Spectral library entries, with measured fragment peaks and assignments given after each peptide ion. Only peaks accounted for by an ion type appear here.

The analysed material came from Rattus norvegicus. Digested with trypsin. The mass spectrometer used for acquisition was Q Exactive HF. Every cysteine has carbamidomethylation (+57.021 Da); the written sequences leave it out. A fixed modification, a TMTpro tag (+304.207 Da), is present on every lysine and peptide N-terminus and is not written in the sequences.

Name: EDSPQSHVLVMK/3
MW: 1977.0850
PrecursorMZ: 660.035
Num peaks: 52
110.071 100 imm. H
185.165 2 internal-VL-28
197.103 11 internal-SH-28
207.087 2 internal-SH-18
209.139 5 internal-HV-28
213.159 2 internal-VL
225.098 6 internal-SH
226.118 8 internal-PQ
237.134 4 internal-HV
295.140 4 internal-SPQ-18
305.214 5 tag ion
313.150 3 internal-SPQ
324.166 5 internal-SHV
350.218 1 internal-HVL
434.256 5 b1
437.250 2 internal-SHVL
449.287 1 internal-HVLV
450.209 1 internal-PQSH
451.319 30 y1
549.283 29 b2
582.360 57 y2
608.318 3 a3
618.305 8 b3-18
636.315 57 b3
681.428 49 y3
705.372 2 a4
715.357 3 b4-18
733.367 4 b4
794.512 73 y4
833.431 8 a5
843.416 1 b5-18
861.426 47 b5
893.580 23 y5
920.463 11 a6
930.447 45 b6-18
948.458 81 b6
1030.639 6 y6
1057.522 59 a7
1067.506 38 b7-18
1085.517 61 b7
1117.671 2 y7
1156.590 15 a8
1166.574 3 b8-18
1184.585 40 b8
1269.676 4 a9
1279.655 1 b9-18
1297.669 22 b9
1342.782 3 y9
1368.741 2 a10
1396.738 10 b10
1429.813 3 y10
1978.090 7 parent
Estimated confidence: secure

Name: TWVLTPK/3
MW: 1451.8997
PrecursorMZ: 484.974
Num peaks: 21
159.091 4 imm. W
187.144 2 internal-LT-28
215.139 3 internal-LT
305.214 5 tag ion
378.267 1 a1
406.262 20 b1
451.319 33 y1
548.372 100 y2
564.346 11 a2
574.330 8 b2-18
592.341 59 b2
631.410 1 y3-18
649.420 8 y3
663.414 15 a3
673.399 1 b3-18
691.409 76 b3
744.493 3 y4-18
762.504 2 y4
776.498 2 a4
804.493 19 b4
905.541 2 b5
Estimated confidence: secure

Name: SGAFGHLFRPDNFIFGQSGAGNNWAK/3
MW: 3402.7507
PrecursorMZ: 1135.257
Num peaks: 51
305.214 4 tag ion
392.246 2 b1
451.320 16 y1
520.305 2 b3
522.357 9 y2
667.374 2 b4
708.437 5 y3
724.395 2 b5
822.479 4 y4
833.460 1 a6
861.453 3 b6
936.523 2 y5
974.538 3 b7
993.544 4 y6
1064.581 1 y7
1121.602 6 b8
1208.635 3 y9
1260.680 1 b9-17
1277.711 2 b9
1393.716 3 y11
1489.787 19 b11
1603.828 3 b12
1722.902 4 a13
1733.872 1 b13-17
1750.894 5 b13
1835.988 4 a14
1863.979 8 b14
1914.978 2 y15
1983.056 2 a15
2011.050 6 b15
2068.073 3 b16
2168.140 2 a17
2196.131 6 b17
2265.152 2 b18-18
2283.162 3 b18
2340.183 3 b19
2411.222 4 b20
2430.231 1 y19
2468.239 1 b21
2543.313 1 y20
2564.264 1 b22-18
2582.285 5 b22
2678.310 2 b23-18
2696.327 8 b23
2737.390 2 y22
2854.408 5 a24
2882.410 4 b24
2936.415 2 b25-17
2953.444 4 b25
3012.513 2 y25
3403.737 100 parent
Estimated confidence: secure

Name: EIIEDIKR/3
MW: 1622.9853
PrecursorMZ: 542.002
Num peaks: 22
112.087 2 imm. R-17
158.092 2 y1-17
175.119 22 y1
304.213 2 y2(2+)
305.214 9 tag ion
406.263 2 a1
434.256 15 b1
519.346 2 a2
547.339 18 b2
590.396 7 y2-17
660.426 11 b3
720.504 33 y3
789.466 8 b4
818.507 3 y4-17
835.531 12 y4
904.492 29 b5
947.545 2 y5-17
964.573 5 y5
1017.575 4 b6
1077.658 10 y6
1190.743 14 y7
1623.991 100 parent
Estimated confidence: secure